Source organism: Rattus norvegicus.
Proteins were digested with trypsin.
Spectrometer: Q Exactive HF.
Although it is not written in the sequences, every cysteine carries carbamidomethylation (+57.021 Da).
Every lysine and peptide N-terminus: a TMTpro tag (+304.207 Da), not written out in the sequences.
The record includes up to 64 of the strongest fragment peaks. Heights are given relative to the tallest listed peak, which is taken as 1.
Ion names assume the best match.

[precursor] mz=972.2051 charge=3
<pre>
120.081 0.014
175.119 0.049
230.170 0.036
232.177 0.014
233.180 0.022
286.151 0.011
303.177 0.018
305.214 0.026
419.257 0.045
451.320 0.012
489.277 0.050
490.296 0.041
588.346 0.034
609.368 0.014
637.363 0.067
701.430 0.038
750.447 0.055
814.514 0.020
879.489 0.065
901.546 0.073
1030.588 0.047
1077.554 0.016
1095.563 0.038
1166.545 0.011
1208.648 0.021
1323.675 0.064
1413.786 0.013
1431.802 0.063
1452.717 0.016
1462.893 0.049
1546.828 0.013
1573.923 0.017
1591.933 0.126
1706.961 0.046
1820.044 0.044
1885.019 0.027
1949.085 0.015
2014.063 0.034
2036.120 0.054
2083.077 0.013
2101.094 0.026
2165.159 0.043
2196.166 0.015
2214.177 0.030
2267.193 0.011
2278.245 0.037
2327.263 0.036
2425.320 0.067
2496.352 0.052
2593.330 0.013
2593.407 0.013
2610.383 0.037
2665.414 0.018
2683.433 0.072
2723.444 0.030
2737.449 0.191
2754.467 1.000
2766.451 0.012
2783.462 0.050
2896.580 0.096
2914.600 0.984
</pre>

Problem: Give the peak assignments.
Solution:
175.119  y1+
303.177  y2+
489.277  y4+
588.346  y5+
701.430  y6+
814.514  y7+
901.546  y8+
1030.588  y9+
1462.893  y10+
1591.933  y11+
1706.961  y12+
1820.044  y13+
1949.085  y14+
2036.120  y15+
2165.159  y16+
2278.245  y17+
2425.320  y18+
2496.352  y19+
419.257  b1+
490.296  b2+
637.363  b3+
750.447  b4+
879.489  b5+
1095.563  b7+
1208.648  b8+
1323.675  b9+
1452.717  b10+
1885.019  b11+
2014.063  b12+
2101.094  b13+
2214.177  b14+
2327.263  b15+
286.151  y2-NH3+
1573.923  y11-H2O+
1077.554  b7-H2O+
2083.077  b13-H2O+
2196.166  b14-H2O+
2723.444  b19-NH3+
609.368  a3+
2914.600  p+
120.081  imm(F)
305.214  cleaved tag

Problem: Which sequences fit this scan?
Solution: NAFLESELDEKESLLVSVQR - 0.99

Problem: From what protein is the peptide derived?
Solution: Nuclear distribution protein nudE-like 1 (Ndel1, Q78PB6), residues 150 to 169.

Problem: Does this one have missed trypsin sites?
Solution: After K11; 1 in total.